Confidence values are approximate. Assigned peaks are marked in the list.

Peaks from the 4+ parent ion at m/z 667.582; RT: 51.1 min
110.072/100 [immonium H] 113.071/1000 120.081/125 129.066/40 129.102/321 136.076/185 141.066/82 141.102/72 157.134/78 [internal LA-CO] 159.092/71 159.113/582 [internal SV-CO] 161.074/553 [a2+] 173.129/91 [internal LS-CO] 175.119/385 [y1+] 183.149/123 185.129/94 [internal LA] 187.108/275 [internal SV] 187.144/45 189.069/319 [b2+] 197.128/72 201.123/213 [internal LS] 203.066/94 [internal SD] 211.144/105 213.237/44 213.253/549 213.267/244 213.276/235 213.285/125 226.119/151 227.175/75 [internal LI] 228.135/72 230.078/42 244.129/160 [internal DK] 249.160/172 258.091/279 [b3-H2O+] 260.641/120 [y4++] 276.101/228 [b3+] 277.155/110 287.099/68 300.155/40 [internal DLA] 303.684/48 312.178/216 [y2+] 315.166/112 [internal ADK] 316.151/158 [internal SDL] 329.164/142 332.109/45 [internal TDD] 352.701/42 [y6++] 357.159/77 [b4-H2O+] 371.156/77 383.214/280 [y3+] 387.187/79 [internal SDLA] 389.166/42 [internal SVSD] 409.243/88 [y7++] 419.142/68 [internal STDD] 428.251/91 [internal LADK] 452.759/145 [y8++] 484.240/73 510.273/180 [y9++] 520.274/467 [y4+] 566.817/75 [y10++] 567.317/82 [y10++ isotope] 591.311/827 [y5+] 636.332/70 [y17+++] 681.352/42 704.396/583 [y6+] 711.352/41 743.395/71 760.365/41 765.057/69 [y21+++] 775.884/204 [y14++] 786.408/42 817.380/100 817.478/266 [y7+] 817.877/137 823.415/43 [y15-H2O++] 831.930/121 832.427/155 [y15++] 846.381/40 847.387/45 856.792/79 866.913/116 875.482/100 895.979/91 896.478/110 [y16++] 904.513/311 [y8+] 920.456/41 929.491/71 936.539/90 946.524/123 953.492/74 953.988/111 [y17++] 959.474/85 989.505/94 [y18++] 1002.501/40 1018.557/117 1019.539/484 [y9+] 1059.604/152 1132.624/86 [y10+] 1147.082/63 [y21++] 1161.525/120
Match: GMSVSDLADKLSTDDLN(deam)SLIAHAHR (0.99)
Modifications: deamidation on N17; Theoretical neutral mass: 2666.2970 Da; Cleavages seen: 18 of 24; Species: Homo sapiens; Precursor neutral mass: 2666.299 Da; Stretches of unproven order: G1-M2, S5-L7, S12-D15

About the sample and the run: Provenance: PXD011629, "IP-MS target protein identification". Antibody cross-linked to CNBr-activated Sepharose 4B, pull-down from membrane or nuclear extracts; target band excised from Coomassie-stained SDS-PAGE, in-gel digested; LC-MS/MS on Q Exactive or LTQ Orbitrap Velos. Sample details: material: SDS-PAGE gel band of immunoprecipitate; treatment: immunoprecipitation with monoclonal antibody; extract: antibody pull-down, in-gel digest. The protease here was trypsin. Tandem mass spectra were obtained by HCD.